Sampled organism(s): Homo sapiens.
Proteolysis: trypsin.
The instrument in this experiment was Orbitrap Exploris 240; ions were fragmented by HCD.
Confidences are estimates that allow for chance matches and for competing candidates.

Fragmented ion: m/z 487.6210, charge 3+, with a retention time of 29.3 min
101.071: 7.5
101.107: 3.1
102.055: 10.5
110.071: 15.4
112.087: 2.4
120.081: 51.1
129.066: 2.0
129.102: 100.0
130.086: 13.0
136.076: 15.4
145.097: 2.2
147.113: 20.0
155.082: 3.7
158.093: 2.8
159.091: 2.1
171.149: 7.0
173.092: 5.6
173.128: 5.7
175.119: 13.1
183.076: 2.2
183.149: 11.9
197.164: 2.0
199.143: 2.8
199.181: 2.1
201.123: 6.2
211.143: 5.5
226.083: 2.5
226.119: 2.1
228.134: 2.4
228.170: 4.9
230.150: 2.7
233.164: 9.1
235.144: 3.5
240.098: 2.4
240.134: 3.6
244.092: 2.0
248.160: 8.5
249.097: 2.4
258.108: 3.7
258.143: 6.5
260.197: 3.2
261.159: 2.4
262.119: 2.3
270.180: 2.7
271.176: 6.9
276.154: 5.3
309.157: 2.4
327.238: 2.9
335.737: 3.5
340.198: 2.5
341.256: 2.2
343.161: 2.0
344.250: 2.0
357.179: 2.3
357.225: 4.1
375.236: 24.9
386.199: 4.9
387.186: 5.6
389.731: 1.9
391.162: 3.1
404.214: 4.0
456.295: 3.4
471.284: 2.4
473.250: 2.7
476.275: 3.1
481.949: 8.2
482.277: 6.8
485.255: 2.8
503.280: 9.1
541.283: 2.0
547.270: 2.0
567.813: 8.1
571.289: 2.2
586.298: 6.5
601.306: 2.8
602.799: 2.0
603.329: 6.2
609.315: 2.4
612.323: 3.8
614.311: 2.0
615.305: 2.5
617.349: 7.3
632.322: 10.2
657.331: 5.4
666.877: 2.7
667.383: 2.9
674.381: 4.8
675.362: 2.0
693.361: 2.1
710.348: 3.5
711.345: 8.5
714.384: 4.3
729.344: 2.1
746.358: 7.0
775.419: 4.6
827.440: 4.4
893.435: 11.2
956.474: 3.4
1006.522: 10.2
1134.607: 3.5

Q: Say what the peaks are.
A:
imm(Q) 101.071
a1 101.107
imm(E) 102.055
imm(F) 120.081
y1-H2O 129.102
y1-NH3 130.086
y1 147.113
b2-NH3 211.143
b2 228.170
y2-H2O 258.143
y2 276.154
b3 327.238
internal VKL 341.256
internal NEV 343.161
internal EVQ 357.179
y3-H2O 386.199
y3-NH3 387.186
internal FNE 391.162
y3 404.214
prec-NH3^3 481.949
y4 503.280
y9^2 567.813
y5-H2O 614.311
y5-NH3 615.305
y10^2 617.349
y5 632.322
y11^2 666.877
y11^2 M+1 667.383
y6-NH3 729.344
y6 746.358
y7 893.435
y8 1006.522
y9 1134.607

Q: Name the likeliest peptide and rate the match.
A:
* KVVKLFNEVQEK (99%)

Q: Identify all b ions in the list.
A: b2 and b3.

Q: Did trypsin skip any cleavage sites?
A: n = 2; after K1 and K4.

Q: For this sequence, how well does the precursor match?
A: Calculated m/z 487.6206 implies an error of +0.9 ppm.